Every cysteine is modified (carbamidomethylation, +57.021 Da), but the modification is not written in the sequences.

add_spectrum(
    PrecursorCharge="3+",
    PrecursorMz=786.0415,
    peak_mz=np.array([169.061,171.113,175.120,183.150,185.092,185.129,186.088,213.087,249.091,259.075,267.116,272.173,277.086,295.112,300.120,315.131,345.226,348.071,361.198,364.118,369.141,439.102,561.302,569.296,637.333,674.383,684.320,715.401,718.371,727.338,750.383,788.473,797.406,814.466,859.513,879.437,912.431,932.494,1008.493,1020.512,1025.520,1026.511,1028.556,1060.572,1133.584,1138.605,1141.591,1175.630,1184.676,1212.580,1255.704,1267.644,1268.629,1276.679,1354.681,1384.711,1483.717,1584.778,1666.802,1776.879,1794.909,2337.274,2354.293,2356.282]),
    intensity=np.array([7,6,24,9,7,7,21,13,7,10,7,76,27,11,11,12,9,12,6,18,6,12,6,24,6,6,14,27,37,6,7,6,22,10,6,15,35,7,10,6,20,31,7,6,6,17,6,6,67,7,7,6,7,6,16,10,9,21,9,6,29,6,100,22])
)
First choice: M[Oxidation]ESPTPLTESELLDLDAHWR [firm]
Mods: oxidation on M1; Formula: C102H158N26O36S; Theoretical neutral mass: 2355.1053 Da; Error: -1.1 ppm; Share of listed intensity explained: 34%; Backbone bonds with an ion: 15 of 19; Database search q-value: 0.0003; Species: Streptomyces rimosus; Observed mass: 2355.103 Da; Order not fixed by the main ion series: M1-E2, P4-T5, P6-L7, A17-H18
Identified fragments: 175.120 = y1 | 213.087 = b2-CH4SO | 249.091 = a2 | 259.075 = b2-H2O | 277.086 = b2 | 300.120 = b3-CH4SO | 361.198 = y2 | 364.118 = b3 | 569.296 = y4 | 684.320 = y5 | 797.406 = y6 | 912.431 = y7 | 1008.493 = y8-NH3 | 1025.520 = y8 | 1138.605 = y9 | 1267.644 = y10 | 1354.681 = y11 | 1483.717 = y12 | 1584.778 = y13 | 1794.909 = y15

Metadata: In terms of species, the sample is from Streptomyces rimosus subsp. rimosus. The sample: material: cells. Peptides were generated by digestion with trypsin. Mass spectrometer used: Q Exactive HF. Fragment m/z values are singly charged equivalents where a charge could be assigned, and as recorded otherwise.